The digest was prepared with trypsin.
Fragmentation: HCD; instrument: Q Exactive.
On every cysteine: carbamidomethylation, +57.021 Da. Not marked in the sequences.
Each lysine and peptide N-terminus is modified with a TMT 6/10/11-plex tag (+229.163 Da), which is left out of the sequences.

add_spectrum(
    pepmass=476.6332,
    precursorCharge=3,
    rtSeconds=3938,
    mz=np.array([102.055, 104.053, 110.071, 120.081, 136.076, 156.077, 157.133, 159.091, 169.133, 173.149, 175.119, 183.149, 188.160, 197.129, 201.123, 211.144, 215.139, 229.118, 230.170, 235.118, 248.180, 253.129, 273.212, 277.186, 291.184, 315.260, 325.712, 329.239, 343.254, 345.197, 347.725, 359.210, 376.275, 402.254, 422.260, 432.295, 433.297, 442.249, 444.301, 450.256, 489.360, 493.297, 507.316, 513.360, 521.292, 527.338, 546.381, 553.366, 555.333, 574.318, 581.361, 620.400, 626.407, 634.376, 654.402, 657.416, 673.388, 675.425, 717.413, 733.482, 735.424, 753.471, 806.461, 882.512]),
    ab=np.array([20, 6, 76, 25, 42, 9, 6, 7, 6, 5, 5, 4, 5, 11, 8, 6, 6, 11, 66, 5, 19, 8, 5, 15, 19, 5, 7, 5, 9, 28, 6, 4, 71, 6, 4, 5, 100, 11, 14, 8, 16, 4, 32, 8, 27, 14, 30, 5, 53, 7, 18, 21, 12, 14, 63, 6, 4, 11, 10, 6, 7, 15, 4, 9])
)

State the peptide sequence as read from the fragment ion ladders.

Neutral precursor mass: 1426.878 Da, from m/z 476.6332 at charge 3+.

We read the y series from the C-terminus, starting from water plus a proton (19.018):
y1 376.275: +357.257 = K(+229.16)
y2 433.297: +57.022 = G
y3 546.381: +113.084 = L/I
y4 675.425: +129.044 = E
From the final y ion to the whole peptide (MH+): 752.46 = a gap of unknown composition

Series: b; read from: N-terminus; start: a proton (1.007):
b1 345.197: +344.190 = D with the terminal +229.16
b2 442.249: +97.052 = P
b3 555.333: +113.084 = L/I
b4 654.402: +99.069 = V
b5 753.471: +99.069 = V
b6 882.512: +129.041 = E
Beyond the last b ion, up to the whole peptide (MH+, less water): 527.36 = a gap of unknown composition

This spectrum was matched to DPLVVELGK, which has a computed mass of 1426.880 Da. Caveat: nothing in these steps tells L from I.

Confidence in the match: almost certain
Annotated peaks:
| m/z | ion |
|---|---|
| 102.055 | Imm-E |
| 230.170 | tag ion |
| 345.197 | b1 |
| 376.275 | y1 |
| 433.297 | y2 |
| 442.249 | b2 |
| 527.338 | a3 |
| 546.381 | y3 |
| 555.333 | b3 |
| 626.407 | a4 |
| 654.402 | b4 |
| 657.416 | y4-18 |
| 675.425 | y4 |
| 753.471 | b5 |
| 882.512 | b6 |